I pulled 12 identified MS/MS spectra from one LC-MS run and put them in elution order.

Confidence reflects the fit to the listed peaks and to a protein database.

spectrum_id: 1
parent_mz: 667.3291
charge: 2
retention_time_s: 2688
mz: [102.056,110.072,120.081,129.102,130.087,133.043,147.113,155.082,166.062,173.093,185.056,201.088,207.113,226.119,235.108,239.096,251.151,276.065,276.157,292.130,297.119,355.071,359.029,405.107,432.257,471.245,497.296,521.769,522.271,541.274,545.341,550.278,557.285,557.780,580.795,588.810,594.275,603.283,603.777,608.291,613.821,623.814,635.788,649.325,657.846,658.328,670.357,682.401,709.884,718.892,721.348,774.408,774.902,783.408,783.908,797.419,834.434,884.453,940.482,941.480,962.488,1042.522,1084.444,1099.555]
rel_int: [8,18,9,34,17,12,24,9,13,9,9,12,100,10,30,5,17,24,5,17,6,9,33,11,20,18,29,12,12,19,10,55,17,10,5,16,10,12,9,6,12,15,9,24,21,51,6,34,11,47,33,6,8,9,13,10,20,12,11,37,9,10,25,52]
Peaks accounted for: 147.113 -> y1 +K | 276.157 -> y2 +E | 432.257 -> y3 +R | 545.341 -> y4 +I | 682.401 -> y5 +H | 884.453 -> y7 +SD | 941.480 -> y8 +G | 471.245 -> y8^2 | 1042.522 -> y9 +T | 521.769 -> y9^2 | 1099.555 -> y10 +G | 550.278 -> y10^2 | 623.814 -> y11^2 +F | 235.108 -> b2 +SF | 292.130 -> b3 +G | 594.275 -> b11^2 | 129.102 -> y1-H2O | 130.087 -> y1-NH3 | 541.274 -> y10-H2O^2 | 207.113 -> a2 | 658.328 -> p-H2O^2 | 251.151 -> internal-HI | 102.056 -> imm. E | 110.072 -> imm. H | 120.081 -> imm. F | 522.271 -> y9^2 isotope
Best match: SFGTGSDHIREK
Estimated probability: 0.95
Not ruled out: none found

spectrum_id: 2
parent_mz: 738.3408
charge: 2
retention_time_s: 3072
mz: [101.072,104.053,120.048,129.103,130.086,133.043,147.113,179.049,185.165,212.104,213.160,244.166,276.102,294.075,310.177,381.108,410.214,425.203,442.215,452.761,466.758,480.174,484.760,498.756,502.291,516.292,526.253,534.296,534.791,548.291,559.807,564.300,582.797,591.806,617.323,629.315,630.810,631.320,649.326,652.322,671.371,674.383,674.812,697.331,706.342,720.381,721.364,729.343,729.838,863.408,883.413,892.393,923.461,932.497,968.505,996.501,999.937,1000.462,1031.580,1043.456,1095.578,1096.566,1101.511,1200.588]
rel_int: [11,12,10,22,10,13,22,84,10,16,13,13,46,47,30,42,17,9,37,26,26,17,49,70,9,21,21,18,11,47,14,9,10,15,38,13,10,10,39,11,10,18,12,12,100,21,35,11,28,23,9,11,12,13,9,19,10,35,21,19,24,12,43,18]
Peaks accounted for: 179.049 -> y1 +C[Carbamidomethyl] | 294.075 -> y2 +D | 381.108 -> y3 +S | 480.174 -> y4 +V | 863.408 -> y7 +RNI | 1000.462 -> y8 +H | 1101.511 -> y9 +T | 1200.588 -> y10 +V | 276.102 -> b3 +GAM[Oxidation] | 883.413 -> b8 | 442.215 -> b8^2 | 996.501 -> b9 +I | 498.756 -> b9^2 | 1095.578 -> b10 +V | 548.291 -> b10^2 | 591.806 -> b11^2 +S | 649.326 -> b12^2 +D | 212.104 -> b3-CH4SO | 1031.580 -> b10-CH4SO | 582.797 -> b11-H2O^2 | 101.072 -> a2 | 968.505 -> a9 | 706.342 -> p-CH4SO^2 | 729.343 -> p-H2O^2 | 729.838 -> p-NH3^2 | 185.165 -> internal-IV-CO | 213.160 -> internal-IV | 104.053 -> imm. M | 133.043 -> imm. C(cam)
Best match: GAM[Oxidation]VTHRNIVSDC[Carbamidomethyl]
Estimated probability: 0.99
Not ruled out: none found

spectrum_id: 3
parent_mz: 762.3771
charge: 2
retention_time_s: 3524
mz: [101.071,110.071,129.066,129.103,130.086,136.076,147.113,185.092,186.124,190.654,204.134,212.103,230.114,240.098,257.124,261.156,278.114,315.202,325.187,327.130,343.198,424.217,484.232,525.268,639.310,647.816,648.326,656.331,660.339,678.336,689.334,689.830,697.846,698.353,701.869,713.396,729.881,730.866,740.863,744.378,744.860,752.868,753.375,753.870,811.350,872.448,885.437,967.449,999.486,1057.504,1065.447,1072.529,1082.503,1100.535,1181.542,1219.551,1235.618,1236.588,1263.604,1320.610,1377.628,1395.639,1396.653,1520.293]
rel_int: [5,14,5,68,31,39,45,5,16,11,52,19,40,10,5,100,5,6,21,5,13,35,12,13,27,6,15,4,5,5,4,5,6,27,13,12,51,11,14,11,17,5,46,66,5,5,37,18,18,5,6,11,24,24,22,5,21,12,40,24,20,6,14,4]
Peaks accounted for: 147.113 -> y1 +K | 204.134 -> y2 +G | 261.156 -> y3 +G | 424.217 -> y4 +Y | 525.268 -> y5 +T | 639.310 -> y6 +N | 811.350 -> y8 +GD | 967.449 -> y9 +R | 484.232 -> y9^2 | 1082.503 -> y10 +D | 1181.542 -> y11 +V | 647.816 -> y12^2 +L | 698.353 -> y13^2 +T | 129.066 -> b2 +GA | 230.114 -> b3 +T | 343.198 -> b4 +L | 713.396 -> b7 +VDR | 885.437 -> b9 +GD | 999.486 -> b10 +N | 1100.535 -> b11 +T | 1263.604 -> b12 +Y | 1320.610 -> b13 +G | 1377.628 -> b14 +G | 689.334 -> b14^2 | 129.103 -> y1-H2O | 130.086 -> y1-NH3 | 186.124 -> y2-H2O | 1065.447 -> y10-NH3 | 689.830 -> y13-NH3^2 | 212.103 -> b3-H2O | 325.187 -> b4-H2O | 101.071 -> a2 | 315.202 -> a4 | 753.375 -> p-H2O^2 | 753.870 -> p-NH3^2 | 278.114 -> internal-YGG | 136.076 -> imm. Y
Best match: GATLVDRGDNTYGGK
Estimated probability: 0.99
Not ruled out: none found

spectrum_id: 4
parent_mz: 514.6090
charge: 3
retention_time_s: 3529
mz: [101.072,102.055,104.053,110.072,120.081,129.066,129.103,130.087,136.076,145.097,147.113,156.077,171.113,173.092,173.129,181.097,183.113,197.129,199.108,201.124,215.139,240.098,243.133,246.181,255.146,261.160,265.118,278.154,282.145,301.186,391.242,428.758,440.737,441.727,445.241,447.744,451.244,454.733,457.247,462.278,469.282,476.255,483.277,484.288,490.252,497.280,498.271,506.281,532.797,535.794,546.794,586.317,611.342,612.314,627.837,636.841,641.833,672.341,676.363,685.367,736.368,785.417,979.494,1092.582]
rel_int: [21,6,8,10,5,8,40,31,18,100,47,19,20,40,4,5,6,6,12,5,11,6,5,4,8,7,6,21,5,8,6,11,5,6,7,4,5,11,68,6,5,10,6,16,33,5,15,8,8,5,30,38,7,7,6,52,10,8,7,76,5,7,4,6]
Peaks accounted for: 147.113 -> y1 +K | 278.154 -> y2 +M | 391.242 -> y3 +L | 462.278 -> y4 +A | 535.794 -> y9^2 | 586.317 -> y10^2 +T | 636.841 -> y11^2 +T | 685.367 -> y12^2 +P | 457.247 -> y12^3 | 173.092 -> b2 +TA | 129.103 -> y1-H2O | 130.087 -> y1-NH3 | 627.837 -> y11-H2O^2 | 676.363 -> y12-H2O^2 | 145.097 -> a2 | 171.113 -> internal-PT-CO | 173.129 -> internal-TV-CO | 181.097 -> internal-PT-H2O | 183.113 -> internal-TV-H2O | 199.108 -> internal-PT | 201.124 -> internal-TV | 104.053 -> imm. M | 110.072 -> imm. H
Best match: TAPTTVDRTHALMK
Estimated probability: 0.99
Not ruled out: none found

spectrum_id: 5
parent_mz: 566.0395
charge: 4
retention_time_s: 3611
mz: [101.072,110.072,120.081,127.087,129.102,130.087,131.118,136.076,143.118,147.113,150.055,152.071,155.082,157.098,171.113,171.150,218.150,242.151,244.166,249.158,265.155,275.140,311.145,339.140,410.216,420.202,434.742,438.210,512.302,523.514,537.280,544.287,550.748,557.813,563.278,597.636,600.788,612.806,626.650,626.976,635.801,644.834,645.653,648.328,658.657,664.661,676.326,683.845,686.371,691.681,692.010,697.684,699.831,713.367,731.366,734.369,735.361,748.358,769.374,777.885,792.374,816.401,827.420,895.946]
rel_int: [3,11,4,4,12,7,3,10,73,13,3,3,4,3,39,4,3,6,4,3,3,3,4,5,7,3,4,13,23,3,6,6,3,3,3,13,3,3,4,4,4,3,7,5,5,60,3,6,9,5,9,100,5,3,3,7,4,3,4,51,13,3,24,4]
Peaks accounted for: 563.278 -> y9^2 | 612.806 -> y10^2 +V | 648.328 -> y11^2 +A | 683.845 -> y12^2 +A | 734.369 -> y13^2 +T | 777.885 -> y14^2 +S | 827.420 -> y15^2 +V | 895.946 -> y16^2 +H | 597.636 -> y16^3 | 626.650 -> y17^3 +S | 645.653 -> y18^3 +G | 664.661 -> y19^3 +G | 697.684 -> y20^3 +V | 523.514 -> y20^4 | 171.113 -> b2 +AV | 769.374 -> y14-NH3^2 | 143.118 -> a2 | 129.102 -> internal-VG-CO | 157.098 -> internal-VG | 242.151 -> internal-AAV | 339.140 -> internal-GGSH | 101.072 -> imm. Q | 110.072 -> imm. H
Best match: AVVGGSHVSTAAVVREQHGRDE
Estimated probability: 0.99
Not ruled out: none found

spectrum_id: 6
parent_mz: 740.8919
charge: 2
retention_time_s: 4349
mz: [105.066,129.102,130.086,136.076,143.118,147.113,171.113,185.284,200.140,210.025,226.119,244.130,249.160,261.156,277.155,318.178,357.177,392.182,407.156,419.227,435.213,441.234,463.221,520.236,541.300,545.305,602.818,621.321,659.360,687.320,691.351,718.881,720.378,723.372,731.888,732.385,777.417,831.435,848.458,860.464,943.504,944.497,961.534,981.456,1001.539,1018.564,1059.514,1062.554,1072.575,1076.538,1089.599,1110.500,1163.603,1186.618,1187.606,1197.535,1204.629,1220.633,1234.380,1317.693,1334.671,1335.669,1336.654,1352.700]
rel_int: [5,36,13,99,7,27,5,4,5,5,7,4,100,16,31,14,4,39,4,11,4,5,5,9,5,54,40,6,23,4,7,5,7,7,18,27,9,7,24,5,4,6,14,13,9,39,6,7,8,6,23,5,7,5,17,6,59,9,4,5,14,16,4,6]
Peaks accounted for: 147.113 -> y1 +K | 261.156 -> y2 +N | 318.178 -> y3 +G | 419.227 -> y4 +T | 621.321 -> y6 +TT | 777.417 -> y7 +R | 848.458 -> y8 +A | 961.534 -> y9 +L | 1018.564 -> y10 +G | 1089.599 -> y11 +A | 545.305 -> y11^2 | 1204.629 -> y12 +D | 602.818 -> y12^2 | 659.360 -> y13^2 +L | 277.155 -> b2 +YL | 392.182 -> b3 +D | 463.221 -> b4 +A | 520.236 -> b5 +G | 860.464 -> b8 +LAR | 1062.554 -> b10 +TT | 1163.603 -> b11 +T | 1220.633 -> b12 +G | 1334.671 -> b13 +N | 129.102 -> y1-H2O | 130.086 -> y1-NH3 | 244.130 -> y2-NH3 | 831.435 -> y8-NH3 | 1001.539 -> y10-NH3 | 1072.575 -> y11-NH3 | 1186.618 -> y12-H2O | 1187.606 -> y12-NH3 | 943.504 -> b9-H2O | 249.160 -> a2 | 731.888 -> p-H2O^2 | 732.385 -> p-NH3^2 | 143.118 -> internal-GL-CO | 171.113 -> internal-GL | 357.177 -> internal-LDAG | 136.076 -> imm. Y | 1335.669 -> b13 isotope
Best match: YLDAGLARTTTGNK
Estimated probability: 0.99
Not ruled out: none found

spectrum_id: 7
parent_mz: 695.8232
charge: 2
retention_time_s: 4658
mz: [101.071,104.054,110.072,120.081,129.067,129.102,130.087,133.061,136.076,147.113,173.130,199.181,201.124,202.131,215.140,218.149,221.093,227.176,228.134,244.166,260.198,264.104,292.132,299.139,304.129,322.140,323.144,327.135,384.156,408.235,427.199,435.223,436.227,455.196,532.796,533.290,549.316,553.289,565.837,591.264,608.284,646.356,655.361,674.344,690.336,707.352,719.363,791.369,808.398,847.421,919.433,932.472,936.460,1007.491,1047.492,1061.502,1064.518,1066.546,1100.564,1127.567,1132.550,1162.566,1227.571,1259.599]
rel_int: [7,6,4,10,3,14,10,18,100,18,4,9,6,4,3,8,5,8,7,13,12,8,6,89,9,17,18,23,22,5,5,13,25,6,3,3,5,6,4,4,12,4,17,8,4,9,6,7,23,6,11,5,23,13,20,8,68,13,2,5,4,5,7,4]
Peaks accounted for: 133.061 -> y1 +N | 264.104 -> y2 +M | 608.284 -> y5 +RST | 707.352 -> y6 +V | 808.398 -> y7 +T | 936.460 -> y8 +Q | 1007.491 -> y9 +A | 1064.518 -> y10 +G | 1227.571 -> y11 +Y | 327.135 -> b2 +YY | 384.156 -> b3 +G | 455.196 -> b4 +A | 791.369 -> y7-NH3 | 919.433 -> y8-NH3 | 1047.492 -> y10-NH3 | 299.139 -> a2 | 427.199 -> a4 | 129.067 -> internal-GA | 173.130 -> internal-TV-CO | 201.124 -> internal-TV | 221.093 -> internal-YG | 292.132 -> internal-YGA | 101.071 -> imm. Q | 104.054 -> imm. M | 136.076 -> imm. Y
Best match: YYGAQTVRSTMN
Estimated probability: 0.99
Not ruled out: none found

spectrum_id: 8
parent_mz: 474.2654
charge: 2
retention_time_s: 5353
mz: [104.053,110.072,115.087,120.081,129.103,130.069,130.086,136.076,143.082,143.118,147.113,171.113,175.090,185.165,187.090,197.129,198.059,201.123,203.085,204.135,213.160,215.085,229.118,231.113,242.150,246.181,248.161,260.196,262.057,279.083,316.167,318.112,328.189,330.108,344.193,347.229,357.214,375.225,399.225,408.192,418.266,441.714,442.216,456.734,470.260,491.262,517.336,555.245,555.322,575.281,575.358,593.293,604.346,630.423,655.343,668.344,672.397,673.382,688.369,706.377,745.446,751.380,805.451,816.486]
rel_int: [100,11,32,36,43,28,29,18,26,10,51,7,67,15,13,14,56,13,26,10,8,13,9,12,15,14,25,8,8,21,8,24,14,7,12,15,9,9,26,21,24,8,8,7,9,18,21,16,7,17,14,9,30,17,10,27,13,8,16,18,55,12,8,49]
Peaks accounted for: 147.113 -> y1 +K | 248.161 -> y2 +T | 347.229 -> y3 +V | 418.266 -> y4 +A | 517.336 -> y5 +V | 630.423 -> y6 +L | 745.446 -> y7 +D | 816.486 -> y8 +A | 203.085 -> b2 +MA | 318.112 -> b3 +D | 129.103 -> y1-H2O | 130.086 -> y1-NH3 | 201.123 -> y4-NH3^2 | 175.090 -> a2 | 328.189 -> internal-DLV | 399.225 -> internal-ADLV | 104.053 -> imm. M
Best match: MADLVAVTK
Estimated probability: 0.99
Not ruled out: none found

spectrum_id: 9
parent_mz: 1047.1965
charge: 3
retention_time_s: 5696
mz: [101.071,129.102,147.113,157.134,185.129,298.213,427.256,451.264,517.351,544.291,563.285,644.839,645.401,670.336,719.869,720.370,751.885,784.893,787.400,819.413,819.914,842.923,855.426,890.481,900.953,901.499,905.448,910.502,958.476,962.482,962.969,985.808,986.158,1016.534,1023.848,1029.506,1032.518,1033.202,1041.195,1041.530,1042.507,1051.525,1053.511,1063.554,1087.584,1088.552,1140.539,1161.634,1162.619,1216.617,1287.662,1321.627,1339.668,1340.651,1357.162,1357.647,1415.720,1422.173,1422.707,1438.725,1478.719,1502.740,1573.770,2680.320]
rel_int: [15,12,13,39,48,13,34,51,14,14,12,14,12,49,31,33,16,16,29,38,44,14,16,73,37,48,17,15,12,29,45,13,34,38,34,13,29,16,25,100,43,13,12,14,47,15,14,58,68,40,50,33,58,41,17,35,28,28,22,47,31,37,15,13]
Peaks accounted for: 147.113 -> y1 +K | 517.351 -> y4 +TRL | 645.401 -> y5 +Q | 451.264 -> y7^2 +QQ | 1016.534 -> y8 +D | 1087.584 -> y9 +A | 544.291 -> y9^2 | 1216.617 -> y10 +E | 1287.662 -> y11 +A | 1415.720 -> y12 +Q | 1502.740 -> y13 +S | 751.885 -> y13^2 | 1573.770 -> y14 +A | 787.400 -> y14^2 | 900.953 -> y16^2 +VQ | 958.476 -> y17^2 +D | 1321.627 -> y24^2 | 1357.162 -> y25^2 +A | 185.129 -> b2 +AL | 298.213 -> b3 +L | 427.256 -> b4 +E | 910.502 -> b9 | 1339.668 -> b13 | 670.336 -> b13^2 | 1438.725 -> b14 +V | 719.869 -> b14^2 | 819.413 -> b16^2 +QA | 962.482 -> b19^2 +SQA | 129.102 -> y1-H2O | 842.923 -> y15-NH3^2 | 1053.511 -> b21-H2O^2 | 157.134 -> a2 | 1041.195 -> p-H2O^3 | 1041.530 -> p-NH3^3 | 101.071 -> imm. Q | 720.370 -> b14^2 isotope | 819.914 -> b16^2 isotope
Best match: ALLEAGQARDAQDVQASQAEADQQQTRLK
Estimated probability: 0.99
Not ruled out: none found

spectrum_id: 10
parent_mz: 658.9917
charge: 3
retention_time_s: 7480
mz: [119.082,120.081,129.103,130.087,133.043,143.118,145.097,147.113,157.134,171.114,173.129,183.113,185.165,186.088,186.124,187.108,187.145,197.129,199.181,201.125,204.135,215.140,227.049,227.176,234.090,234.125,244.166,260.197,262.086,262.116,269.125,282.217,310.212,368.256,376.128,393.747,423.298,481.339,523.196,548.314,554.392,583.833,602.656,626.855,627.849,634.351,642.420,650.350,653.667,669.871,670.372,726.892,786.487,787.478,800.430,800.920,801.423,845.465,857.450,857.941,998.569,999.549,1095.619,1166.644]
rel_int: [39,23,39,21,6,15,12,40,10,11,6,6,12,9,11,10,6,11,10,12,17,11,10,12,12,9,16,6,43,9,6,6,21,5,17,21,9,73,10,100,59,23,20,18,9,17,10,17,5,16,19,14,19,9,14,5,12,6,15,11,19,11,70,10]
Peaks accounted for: 147.113 -> y1 +K | 204.135 -> y2 +G | 786.487 -> y7 | 393.747 -> y7^2 | 998.569 -> y9 +PD | 1095.619 -> y10 +P | 548.314 -> y10^2 | 1166.644 -> y11 +A | 583.833 -> y11^2 | 634.351 -> y12^2 +T | 669.871 -> y13^2 +A | 726.892 -> y14^2 +N | 800.430 -> y15^2 +F | 857.450 -> y16^2 +N | 262.086 -> b2 +TC[Carbamidomethyl] | 376.128 -> b3 +N | 523.196 -> b4 +F | 129.103 -> y1-H2O | 130.087 -> y1-NH3 | 186.124 -> y2-H2O | 187.108 -> y2-NH3 | 234.090 -> a2 | 143.118 -> internal-LG-CO | 171.114 -> internal-LG | 186.088 -> internal-NA | 120.081 -> imm. F | 133.043 -> imm. C(cam) | 670.372 -> y13^2 isotope
Best match: TC[Carbamidomethyl]NFNATAPPDLRAELGK
Estimated probability: 0.90
Not ruled out: none found

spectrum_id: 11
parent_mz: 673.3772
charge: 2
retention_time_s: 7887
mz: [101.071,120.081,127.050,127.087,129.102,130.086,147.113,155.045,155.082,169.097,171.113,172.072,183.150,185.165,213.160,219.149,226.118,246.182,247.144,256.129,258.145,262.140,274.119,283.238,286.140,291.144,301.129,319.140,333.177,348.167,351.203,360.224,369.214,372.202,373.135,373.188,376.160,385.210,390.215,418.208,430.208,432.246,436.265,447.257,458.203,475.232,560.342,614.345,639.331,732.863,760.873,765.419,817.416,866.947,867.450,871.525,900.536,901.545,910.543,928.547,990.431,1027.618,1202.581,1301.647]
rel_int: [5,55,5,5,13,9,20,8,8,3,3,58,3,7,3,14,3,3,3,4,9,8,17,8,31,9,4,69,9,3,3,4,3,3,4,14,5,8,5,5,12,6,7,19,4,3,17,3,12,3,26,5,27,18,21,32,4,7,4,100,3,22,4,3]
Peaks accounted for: 147.113 -> y1 +K | 246.182 -> y2 +V | 360.224 -> y3 +N | 447.257 -> y4 +S | 560.342 -> y5 +I | 871.525 -> y8 +PTI | 436.265 -> y8^2 | 928.547 -> y9 +G | 1027.618 -> y10 +V | 172.072 -> b2 +GN | 319.140 -> b3 +F | 418.208 -> b4 +V | 475.232 -> b5 +G | 129.102 -> y1-H2O | 130.086 -> y1-NH3 | 910.543 -> y9-H2O | 155.045 -> b2-NH3 | 301.129 -> b3-H2O | 458.203 -> b5-NH3 | 291.144 -> a3 | 390.215 -> a4 | 127.087 -> internal-GP-CO | 155.082 -> internal-GP | 219.149 -> internal-FV-CO | 247.144 -> internal-FV | 256.129 -> internal-GPT | 369.214 -> internal-GPTI | 120.081 -> imm. F
Best match: GNFVGPTIISNVK
Estimated probability: 0.99
Not ruled out: none found

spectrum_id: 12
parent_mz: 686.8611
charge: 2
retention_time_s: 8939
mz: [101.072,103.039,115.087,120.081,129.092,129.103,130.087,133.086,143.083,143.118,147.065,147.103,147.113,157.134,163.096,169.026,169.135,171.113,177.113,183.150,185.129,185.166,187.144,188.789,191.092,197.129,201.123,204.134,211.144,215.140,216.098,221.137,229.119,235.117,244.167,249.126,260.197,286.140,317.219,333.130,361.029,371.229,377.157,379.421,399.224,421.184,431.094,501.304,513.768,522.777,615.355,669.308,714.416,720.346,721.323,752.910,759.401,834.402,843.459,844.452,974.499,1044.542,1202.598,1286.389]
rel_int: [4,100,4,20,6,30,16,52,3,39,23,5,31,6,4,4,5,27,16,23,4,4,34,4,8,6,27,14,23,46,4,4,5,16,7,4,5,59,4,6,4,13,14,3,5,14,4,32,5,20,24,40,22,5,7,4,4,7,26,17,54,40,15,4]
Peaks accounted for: 147.113 -> y1 +K | 204.134 -> y2 +G | 317.219 -> y3 +L | 501.304 -> y5 +PS | 714.416 -> y7 +VN | 843.459 -> y8 +E | 974.499 -> y9 +M | 171.113 -> b2 +GL | 286.140 -> b3 +D | 399.224 -> b4 +I | 129.103 -> y1-H2O | 130.087 -> y1-NH3 | 143.118 -> a2 | 371.229 -> a4
Best match: GLDIMEVNPSLGK
Estimated probability: 0.99
Not ruled out: none found

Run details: Sampled organism(s): Homo sapiens. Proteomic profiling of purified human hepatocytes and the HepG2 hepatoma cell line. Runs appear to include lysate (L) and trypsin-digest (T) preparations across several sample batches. Sample conditions: method: Q Exactive, LC-MS/MS. Method used for fragmentation: HCD.